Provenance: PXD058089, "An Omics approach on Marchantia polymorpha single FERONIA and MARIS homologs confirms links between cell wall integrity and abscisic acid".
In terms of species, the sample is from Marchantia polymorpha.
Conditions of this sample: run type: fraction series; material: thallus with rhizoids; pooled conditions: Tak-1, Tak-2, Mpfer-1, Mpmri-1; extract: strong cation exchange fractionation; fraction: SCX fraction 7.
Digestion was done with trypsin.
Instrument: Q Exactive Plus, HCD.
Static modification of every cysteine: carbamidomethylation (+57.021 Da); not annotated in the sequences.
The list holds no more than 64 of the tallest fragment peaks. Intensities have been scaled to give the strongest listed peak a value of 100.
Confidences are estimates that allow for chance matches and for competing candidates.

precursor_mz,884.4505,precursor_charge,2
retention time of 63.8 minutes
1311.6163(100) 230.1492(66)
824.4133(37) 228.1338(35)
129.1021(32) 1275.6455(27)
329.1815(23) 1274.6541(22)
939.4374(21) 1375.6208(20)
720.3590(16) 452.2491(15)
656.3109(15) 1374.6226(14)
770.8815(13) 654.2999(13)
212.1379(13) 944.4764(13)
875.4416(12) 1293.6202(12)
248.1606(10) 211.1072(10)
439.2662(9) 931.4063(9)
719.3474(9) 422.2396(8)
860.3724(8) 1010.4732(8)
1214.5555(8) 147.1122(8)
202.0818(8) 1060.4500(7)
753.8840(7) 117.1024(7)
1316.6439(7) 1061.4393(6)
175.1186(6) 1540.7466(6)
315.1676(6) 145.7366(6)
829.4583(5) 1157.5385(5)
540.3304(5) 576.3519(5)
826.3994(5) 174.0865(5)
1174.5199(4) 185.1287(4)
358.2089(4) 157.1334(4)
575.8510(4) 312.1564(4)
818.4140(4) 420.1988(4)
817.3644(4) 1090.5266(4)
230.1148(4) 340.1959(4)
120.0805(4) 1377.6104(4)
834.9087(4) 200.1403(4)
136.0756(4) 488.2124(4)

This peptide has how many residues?
17 residues in total.

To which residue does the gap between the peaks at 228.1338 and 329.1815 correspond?
The spacing of 101.0477 matches threonine (T), whose residue mass is 101.0477.

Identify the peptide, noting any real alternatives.
VQTKPGFAN(deam)GLSDGFTK [very high, 99%]

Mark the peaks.
y13 = 1311.6163; y2-H2O = 230.1492; y8 = 824.4133; b2 = 228.1338; y1-H2O = 129.1021; b3 = 329.1815; y9 = 939.4374; y14++ = 720.3590; y4 = 452.2491; y13++ = 656.3109; y15++ = 770.8815; y6 = 654.2999; b9 = 944.4764; precursor-H2O++ = 875.4416; y13-H2O = 1293.6202; y2 = 248.1606; b2-NH3 = 211.1072; b4-H2O = 439.2662; y10 = 1010.4732; y12 = 1214.5555; y1 = 147.1122; b13 = 1316.6439; y15 = 1540.7466; b8 = 829.4583; y11 = 1157.5385; y16-NH3++ = 826.3994; internal QTK = 358.2089; b3-NH3 = 312.1564; internal QT = 230.1148; internal QTK-H2O = 340.1959; F immonium = 120.0805; y16++ = 834.9087; a2 = 200.1403; internal PGFAN(deam) = 488.2124

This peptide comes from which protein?
Uncharacterized protein (AXG93_4831s1300, A0A176W8F7), residues 219 to 235.

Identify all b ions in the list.
b2, b3, b8, b9 and b13.

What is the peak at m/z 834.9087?
At m/z 834.9087: y16++, corresponding to the last 16 residues (QTKPGFANGLSDGFTK), charge 2+.